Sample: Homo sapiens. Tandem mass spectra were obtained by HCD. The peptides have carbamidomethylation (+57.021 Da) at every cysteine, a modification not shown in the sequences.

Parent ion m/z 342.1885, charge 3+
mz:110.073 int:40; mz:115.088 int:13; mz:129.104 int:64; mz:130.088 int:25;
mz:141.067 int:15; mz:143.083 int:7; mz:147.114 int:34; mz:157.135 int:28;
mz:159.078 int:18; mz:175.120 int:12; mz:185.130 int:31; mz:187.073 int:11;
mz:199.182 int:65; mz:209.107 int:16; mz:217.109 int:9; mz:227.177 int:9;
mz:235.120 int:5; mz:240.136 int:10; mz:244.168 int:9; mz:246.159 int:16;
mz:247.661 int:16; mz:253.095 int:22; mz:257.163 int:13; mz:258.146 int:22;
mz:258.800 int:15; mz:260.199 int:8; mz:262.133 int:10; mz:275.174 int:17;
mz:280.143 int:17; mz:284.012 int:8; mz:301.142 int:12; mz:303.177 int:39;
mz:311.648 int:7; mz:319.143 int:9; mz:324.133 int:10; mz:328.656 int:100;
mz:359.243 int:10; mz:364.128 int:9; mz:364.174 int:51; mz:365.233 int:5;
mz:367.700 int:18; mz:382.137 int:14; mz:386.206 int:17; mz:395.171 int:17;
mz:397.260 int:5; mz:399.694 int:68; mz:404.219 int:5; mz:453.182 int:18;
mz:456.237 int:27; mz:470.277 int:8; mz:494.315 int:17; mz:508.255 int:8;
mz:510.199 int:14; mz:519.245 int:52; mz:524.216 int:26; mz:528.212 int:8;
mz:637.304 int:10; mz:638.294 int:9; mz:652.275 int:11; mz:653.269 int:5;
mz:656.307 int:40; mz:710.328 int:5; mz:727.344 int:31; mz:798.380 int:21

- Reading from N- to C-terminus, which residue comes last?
  It is lysine (K).

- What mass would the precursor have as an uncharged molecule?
  1023.544 Da, calculated as (m/z − 1.00728) × 3.

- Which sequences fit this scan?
  LLAAHDEQK (secure)

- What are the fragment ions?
  * 110.073 = immonium H
* 115.088 = int AA-CO
* 129.104 = y1-H2O
* 130.088 = y1-NH3
* 143.083 = int AA
* 147.114 = y1
* 157.135 = int LA-CO
* 185.130 = int LA
* 199.182 = a2
* 209.107 = int AH
* 227.177 = b2
* 253.095 = int HD
* 257.163 = y2-H2O
* 258.146 = y2-NH3
* 275.174 = y2
* 280.143 = int AAH
* 324.133 = int AHD
* 328.656 = y5++
* 364.128 = int HDE-H2O
* 364.174 = y6++
* 382.137 = int HDE
* 386.206 = y3-H2O
* 395.171 = int AAHD
* 399.694 = y7++
* 404.219 = y3
* 456.237 = y8++
* 510.199 = int HDEQ
* 519.245 = y4
* 638.294 = y5-H2O
* 656.307 = y5
* 727.344 = y6
* 798.380 = y7

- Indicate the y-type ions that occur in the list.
  y1, y2, y3, y4, y5, y6, y7 and y8.